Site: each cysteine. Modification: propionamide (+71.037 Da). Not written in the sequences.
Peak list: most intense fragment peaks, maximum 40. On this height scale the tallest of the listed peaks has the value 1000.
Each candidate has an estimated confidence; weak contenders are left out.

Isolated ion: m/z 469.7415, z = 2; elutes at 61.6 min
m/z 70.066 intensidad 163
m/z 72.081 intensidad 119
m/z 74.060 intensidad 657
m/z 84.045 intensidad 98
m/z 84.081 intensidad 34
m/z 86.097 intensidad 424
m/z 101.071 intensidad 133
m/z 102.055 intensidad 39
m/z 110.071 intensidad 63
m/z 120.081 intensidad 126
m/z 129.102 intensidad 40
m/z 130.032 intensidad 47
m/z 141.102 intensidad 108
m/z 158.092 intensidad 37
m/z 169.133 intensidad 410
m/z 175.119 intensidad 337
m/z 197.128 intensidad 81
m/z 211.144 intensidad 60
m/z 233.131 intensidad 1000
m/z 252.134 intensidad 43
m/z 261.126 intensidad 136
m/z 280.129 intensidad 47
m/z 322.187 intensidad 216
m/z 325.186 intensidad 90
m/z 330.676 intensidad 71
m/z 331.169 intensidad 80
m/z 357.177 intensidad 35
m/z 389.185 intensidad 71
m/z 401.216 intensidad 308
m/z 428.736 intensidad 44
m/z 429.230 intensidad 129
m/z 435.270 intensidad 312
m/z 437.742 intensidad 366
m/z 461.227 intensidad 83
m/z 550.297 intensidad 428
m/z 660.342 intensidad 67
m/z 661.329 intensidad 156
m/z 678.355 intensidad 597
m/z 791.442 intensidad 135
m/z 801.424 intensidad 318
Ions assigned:
a2	233.13
y5	678.36
y4	550.30
imm L/I	86.10
prec-CH4SO++	437.74
y1	175.12
y3	435.27
y2	322.19
y5-NH3	661.33
b2	261.13
y6	791.44
imm Q	101.07
imm F	120.08
imm Q-NH3	84.05
b3-CH4SO	325.19
prec-NH3++	461.23
b2-CH4SO	197.13
y5-NH3++	331.17
b3	389.19
y5-H2O++	330.68
y5-H2O	660.34
y1-NH3	158.09
int. LQD	357.18
Assignment: M[Oxidation]LQDLFR
Match confidence: 99%
Lower-ranked matches: -
Intensity explained: 66% | Bonds covered: 6 of 6 | Taxon: Bos taurus

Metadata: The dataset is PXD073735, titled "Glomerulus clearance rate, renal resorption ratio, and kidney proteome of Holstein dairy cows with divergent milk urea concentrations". The sample under study is from Bos taurus. Sample conditions: strain: German Holstein; material: kidney cortex and medulla; medium: total mixed ration, 15% crude protein. Protein cleavage by trypsin. Instrument | Q Exactive HF.